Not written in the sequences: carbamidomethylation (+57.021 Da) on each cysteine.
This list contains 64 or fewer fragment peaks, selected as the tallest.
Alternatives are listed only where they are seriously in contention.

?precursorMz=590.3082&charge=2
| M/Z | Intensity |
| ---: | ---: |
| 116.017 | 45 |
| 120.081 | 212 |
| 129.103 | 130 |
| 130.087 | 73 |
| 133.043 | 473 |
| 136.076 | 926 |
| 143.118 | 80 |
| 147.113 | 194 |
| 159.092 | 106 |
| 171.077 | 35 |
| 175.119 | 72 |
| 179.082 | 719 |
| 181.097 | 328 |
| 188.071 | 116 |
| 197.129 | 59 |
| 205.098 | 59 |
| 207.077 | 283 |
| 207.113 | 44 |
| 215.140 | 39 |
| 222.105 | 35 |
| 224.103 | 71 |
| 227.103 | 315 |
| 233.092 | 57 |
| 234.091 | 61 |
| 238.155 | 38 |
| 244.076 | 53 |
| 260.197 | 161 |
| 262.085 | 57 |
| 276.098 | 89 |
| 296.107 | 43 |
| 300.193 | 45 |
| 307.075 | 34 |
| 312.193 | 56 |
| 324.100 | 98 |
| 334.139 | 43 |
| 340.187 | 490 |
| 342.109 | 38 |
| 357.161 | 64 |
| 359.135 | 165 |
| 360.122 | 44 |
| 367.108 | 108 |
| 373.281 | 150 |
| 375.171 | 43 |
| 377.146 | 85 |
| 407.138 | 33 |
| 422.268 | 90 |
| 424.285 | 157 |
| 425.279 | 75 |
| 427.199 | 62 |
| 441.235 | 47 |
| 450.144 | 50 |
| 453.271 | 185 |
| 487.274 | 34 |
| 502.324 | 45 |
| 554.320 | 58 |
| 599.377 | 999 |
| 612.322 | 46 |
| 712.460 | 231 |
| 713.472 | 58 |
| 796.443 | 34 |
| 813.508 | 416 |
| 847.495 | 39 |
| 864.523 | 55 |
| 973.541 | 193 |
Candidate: [Carbamyl]-YCTLPEILK [99%]
PTMs: carbamylation on the N-terminus
Chemical formula: C53H86N12O16S
Calculated mass: 1178.6005 Da
Explained intensity: 72%
Bond coverage: 8 of 8
Protein: Phytanoyl-CoA dioxygenase, peroxisomal (PHYH, O14832)
Species: Homo sapiens
Measured neutral mass: 1178.602 Da
Order taken from the database: none
What each peak is:
ion	m/z
y1-H2O	129.103
y1-NH3	130.087
immonium C(cam)	133.043
immonium Y	136.076
y1	147.113
a1	179.082
internal TL-H2O	197.129
b1	207.077
internal TL	215.140
internal PE	227.103
internal CT-CO	234.091
internal CT-H2O	244.076
y2	260.197
internal CT	262.085
y5++	300.193
internal TLP	312.193
internal LPE	340.187
internal CTL-H2O	357.161
b2	367.108
y3	373.281
internal CTL	375.171
internal TLPE	441.235
b3-H2O	450.144
internal LPEI	453.271
y8++	487.274
y4	502.324
y5	599.377
y6	712.460
y7	813.508
y8	973.541

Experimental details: The sample comes from Homo sapiens. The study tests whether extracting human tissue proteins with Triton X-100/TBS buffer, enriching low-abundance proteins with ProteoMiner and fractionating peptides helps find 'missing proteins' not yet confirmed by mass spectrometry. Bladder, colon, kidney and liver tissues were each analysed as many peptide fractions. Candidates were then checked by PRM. The sample: material: liver tissue; method: LC-MS/MS, Q Exactive HF. The enzyme used for digestion was trypsin. Fragmentation was done with HCD.